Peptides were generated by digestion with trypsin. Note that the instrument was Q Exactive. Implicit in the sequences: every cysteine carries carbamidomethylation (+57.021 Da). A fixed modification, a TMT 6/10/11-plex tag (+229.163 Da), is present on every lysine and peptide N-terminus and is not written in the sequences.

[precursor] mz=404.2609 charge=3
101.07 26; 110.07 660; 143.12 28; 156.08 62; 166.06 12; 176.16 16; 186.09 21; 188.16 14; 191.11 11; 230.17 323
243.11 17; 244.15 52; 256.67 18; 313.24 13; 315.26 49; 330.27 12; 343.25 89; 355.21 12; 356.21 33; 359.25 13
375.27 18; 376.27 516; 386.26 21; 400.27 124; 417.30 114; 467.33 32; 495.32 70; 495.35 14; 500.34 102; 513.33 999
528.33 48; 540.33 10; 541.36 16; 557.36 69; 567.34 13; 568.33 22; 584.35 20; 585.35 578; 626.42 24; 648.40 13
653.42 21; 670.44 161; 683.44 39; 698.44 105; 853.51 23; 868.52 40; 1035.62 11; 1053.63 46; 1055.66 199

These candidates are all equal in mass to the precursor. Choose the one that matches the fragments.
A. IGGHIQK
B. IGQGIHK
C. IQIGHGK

B, namely IGQGIHK.

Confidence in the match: 99%
Assigned peaks: y_1 376.27, y_2 513.33, y_3 626.42, y_4 683.44, y_6 868.52, b_1 343.25, b_2 400.27, b_3 528.33, b_4 585.35, b_5 698.44, y_1-17 359.25, y_2-18 495.32, b_4-18 567.34, b_4-17 568.33, a_1 315.26, a_3 500.34, a_4 557.36, a_5 670.44, int. GQ 186.09, int. GQG 243.11, Imm-Q 101.07, Imm-H 110.07, intact tag 230.17